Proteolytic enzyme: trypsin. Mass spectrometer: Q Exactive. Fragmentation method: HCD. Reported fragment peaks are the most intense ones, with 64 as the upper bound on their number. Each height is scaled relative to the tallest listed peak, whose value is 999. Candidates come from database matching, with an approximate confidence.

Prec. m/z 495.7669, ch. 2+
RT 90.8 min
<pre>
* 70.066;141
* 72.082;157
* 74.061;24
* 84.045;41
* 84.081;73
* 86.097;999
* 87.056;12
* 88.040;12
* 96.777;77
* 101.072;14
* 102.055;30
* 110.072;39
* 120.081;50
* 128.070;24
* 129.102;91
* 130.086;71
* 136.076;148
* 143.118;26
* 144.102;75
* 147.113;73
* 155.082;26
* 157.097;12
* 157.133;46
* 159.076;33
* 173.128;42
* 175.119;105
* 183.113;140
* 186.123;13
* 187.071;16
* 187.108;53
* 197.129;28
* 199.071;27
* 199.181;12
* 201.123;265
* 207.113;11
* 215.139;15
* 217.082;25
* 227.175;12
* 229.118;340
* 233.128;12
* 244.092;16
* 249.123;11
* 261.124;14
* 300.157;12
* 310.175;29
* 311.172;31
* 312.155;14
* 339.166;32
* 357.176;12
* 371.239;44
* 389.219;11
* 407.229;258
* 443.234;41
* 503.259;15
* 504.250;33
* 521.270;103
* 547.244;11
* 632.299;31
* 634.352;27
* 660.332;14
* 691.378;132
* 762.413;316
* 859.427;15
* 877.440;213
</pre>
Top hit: LDAGINPYK
Confidence: 99%
Mods: none; Monoisotopic mass: 989.5182 Da; Intensity explained: 73%; Order taken from the database: none
Assignments:
<pre>
* 70.066;141 (imm. P)
* 72.082;157 (?)
* 74.061;24 (?)
* 84.045;41 (?)
* 84.081;73 (imm. K-NH3)
* 86.097;999 (imm. L/I)
* 87.056;12 (imm. N)
* 88.040;12 (imm. D)
* 96.777;77 (?)
* 101.072;14 (?)
* 102.055;30 (?)
* 110.072;39 (?)
* 120.081;50 (?)
* 128.070;24 (?)
* 129.102;91 (y1-H2O)
* 130.086;71 (y1-NH3)
* 136.076;148 (imm. Y)
* 143.118;26 (?)
* 144.102;75 (?)
* 147.113;73 (y1)
* 155.082;26 (?)
* 157.097;12 (?)
* 157.133;46 (?)
* 159.076;33 (internal DA-CO)
* 173.128;42 (?)
* 175.119;105 (?)
* 183.113;140 (?)
* 186.123;13 (?)
* 187.071;16 (internal DA)
* 187.108;53 (?)
* 197.129;28 (?)
* 199.071;27 (?)
* 199.181;12 (?)
* 201.123;265 (a2)
* 207.113;11 (?)
* 215.139;15 (?)
* 217.082;25 (?)
* 227.175;12 (?)
* 229.118;340 (b2)
* 233.128;12 (internal PY-CO)
* 244.092;16 (internal DAG)
* 249.123;11 (?)
* 261.124;14 (internal PY)
* 300.157;12 (b3)
* 310.175;29 (y2)
* 311.172;31 (?)
* 312.155;14 (?)
* 339.166;32 (b4-H2O)
* 357.176;12 (b4)
* 371.239;44 (?)
* 389.219;11 (y3-H2O)
* 407.229;258 (y3)
* 443.234;41 (?)
* 503.259;15 (y4-H2O)
* 504.250;33 (y4-NH3)
* 521.270;103 (y4)
* 547.244;11 (?)
* 632.299;31 (?)
* 634.352;27 (y5)
* 660.332;14 (?)
* 691.378;132 (y6)
* 762.413;316 (y7)
* 859.427;15 (y8-H2O)
* 877.440;213 (y8)
</pre>